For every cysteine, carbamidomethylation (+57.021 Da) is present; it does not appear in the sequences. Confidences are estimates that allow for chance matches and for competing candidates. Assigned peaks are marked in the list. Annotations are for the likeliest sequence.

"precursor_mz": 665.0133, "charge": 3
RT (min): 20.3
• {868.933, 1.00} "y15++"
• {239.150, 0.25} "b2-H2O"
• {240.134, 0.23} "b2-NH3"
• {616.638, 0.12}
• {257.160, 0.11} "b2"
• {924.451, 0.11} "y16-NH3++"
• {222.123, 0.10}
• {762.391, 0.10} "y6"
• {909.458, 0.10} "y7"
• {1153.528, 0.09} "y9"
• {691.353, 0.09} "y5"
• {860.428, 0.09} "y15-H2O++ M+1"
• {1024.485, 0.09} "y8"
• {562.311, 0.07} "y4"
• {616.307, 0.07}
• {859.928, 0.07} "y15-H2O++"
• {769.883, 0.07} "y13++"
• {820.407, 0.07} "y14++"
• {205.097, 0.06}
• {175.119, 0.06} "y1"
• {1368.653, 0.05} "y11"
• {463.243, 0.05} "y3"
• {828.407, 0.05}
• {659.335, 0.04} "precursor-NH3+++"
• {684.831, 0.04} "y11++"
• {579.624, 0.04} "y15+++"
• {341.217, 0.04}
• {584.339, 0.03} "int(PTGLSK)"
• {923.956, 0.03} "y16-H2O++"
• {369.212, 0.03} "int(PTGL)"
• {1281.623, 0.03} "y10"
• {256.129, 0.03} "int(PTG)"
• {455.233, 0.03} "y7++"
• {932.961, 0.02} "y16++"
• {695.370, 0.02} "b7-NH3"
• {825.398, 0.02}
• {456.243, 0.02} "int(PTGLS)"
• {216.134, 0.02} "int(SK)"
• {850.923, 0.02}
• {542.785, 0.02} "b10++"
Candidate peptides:
1) KQPTGLSKEDFAEVCKR, probability 0.99
Formula: C85H141N25O28S
Error: +4.1 ppm
Matched intensity: 87%
Species: Homo sapiens
Observed mass: 1992.018 Da

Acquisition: Organism(s): Homo sapiens. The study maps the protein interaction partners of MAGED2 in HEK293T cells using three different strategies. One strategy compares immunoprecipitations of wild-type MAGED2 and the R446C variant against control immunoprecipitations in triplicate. Experimental condition: strain: HEK293T; material: cells. For digestion, trypsin was used. The experiment used HCD for fragmentation.